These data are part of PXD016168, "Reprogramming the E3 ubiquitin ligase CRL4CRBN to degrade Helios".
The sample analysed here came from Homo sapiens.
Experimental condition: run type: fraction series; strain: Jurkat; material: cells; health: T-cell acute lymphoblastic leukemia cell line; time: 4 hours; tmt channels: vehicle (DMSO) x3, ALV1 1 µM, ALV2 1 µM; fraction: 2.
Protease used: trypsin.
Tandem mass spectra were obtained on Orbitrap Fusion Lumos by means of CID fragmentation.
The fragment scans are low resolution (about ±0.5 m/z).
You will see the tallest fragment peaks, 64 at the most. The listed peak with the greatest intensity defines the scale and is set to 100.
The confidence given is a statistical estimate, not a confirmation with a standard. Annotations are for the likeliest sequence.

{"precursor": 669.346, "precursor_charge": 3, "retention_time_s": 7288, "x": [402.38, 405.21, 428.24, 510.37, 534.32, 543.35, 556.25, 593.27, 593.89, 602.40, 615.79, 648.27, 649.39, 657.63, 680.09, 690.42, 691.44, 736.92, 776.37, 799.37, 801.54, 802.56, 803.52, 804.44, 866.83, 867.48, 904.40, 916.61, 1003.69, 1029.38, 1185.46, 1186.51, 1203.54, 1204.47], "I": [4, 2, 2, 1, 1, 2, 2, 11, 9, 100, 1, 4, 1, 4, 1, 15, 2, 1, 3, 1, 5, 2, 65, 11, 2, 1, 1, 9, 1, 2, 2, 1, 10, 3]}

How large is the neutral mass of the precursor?
The calculation (m/z − 1.00728) × 3 returns 2005.016 Da.

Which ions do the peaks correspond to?
- 405.21: y3 +MVR
- 648.27: y5 +NE
- 776.37: y6 +Q
- 904.40: y7 +Q
- 1203.54: y10 +PSD
- 602.40: y10^2
- 543.35: b3 +[TMT6plex]-ALE
- 690.42: b4 +F
- 803.52: b5 +I
- 402.38: b5^2
- 801.54: b12^2
- 916.61: b14^2 +MV
- 593.27: y10-H2O^2
- 649.39: y5+i
- 691.44: b4+i
- 804.44: b5+i
- 1204.47: y10+i

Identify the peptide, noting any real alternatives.
- [TMT6plex]-ALEFIPSDQQNEMVR	firm

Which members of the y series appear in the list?
y3, y5, y6, y7 and y10.